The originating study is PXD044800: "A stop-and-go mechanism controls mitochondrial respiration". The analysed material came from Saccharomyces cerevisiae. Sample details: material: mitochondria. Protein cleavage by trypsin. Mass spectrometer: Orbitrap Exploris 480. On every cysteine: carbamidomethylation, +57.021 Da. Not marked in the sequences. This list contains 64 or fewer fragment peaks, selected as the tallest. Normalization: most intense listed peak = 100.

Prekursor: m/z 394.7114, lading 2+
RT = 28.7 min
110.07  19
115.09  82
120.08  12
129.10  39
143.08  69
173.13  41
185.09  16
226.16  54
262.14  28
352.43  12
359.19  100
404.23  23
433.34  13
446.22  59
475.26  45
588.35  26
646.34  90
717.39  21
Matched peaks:
- 262.14: y2+ +KD
- 359.19: y3+ +P
- 446.22: y4+ +S
- 646.34: y6+ +SL
- 143.08: b2+ +AA
- 115.09: a2+
- 185.09: internal-SP
- 226.16: internal-PK
Rank 1: AASLSPKD 0.99
Formula: C33H57N9O13
Monoisotopic mass: 787.4076 Da
Precursor error: +0.8 ppm
Matched intensity: 67%
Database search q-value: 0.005
Precursor neutral mass: 787.408 Da
Stretches of unproven order: S3-L4, K7-D8